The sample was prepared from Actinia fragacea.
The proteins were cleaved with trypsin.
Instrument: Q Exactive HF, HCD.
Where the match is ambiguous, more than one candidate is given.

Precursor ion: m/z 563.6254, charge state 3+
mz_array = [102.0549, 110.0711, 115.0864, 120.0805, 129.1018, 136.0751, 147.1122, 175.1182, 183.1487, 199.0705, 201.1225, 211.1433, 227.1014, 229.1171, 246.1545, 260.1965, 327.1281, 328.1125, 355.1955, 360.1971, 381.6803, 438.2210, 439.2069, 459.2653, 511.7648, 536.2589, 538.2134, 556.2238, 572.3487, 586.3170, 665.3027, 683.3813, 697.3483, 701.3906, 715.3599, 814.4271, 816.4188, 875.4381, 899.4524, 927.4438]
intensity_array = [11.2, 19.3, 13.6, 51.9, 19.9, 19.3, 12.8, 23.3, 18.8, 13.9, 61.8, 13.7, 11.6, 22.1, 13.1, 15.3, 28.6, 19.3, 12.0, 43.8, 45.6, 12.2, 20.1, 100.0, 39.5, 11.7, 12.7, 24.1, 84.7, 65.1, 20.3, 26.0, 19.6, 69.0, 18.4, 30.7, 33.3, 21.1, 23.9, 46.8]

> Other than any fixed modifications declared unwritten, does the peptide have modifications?
No, none to report.

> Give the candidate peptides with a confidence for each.
GPHFPEPLVEPNDLK
Confidence: 0.99

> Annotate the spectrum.
ion	m/z
immonium E	102.0549
immonium H	110.0711
immonium F	120.0805
y1-H2O	129.1018
y1	147.1122
y2	260.1965
PND internal	327.1281
b7(2+)	381.6803
b8(2+)	438.2210
b4	439.2069
b5	536.2589
y5	586.3170
b6	665.3027
y6-H2O	697.3483
y6	715.3599
y7	814.4271
y14(2+)	816.4188
b8	875.4381

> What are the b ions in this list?
b4, b5, b6, b7 and b8.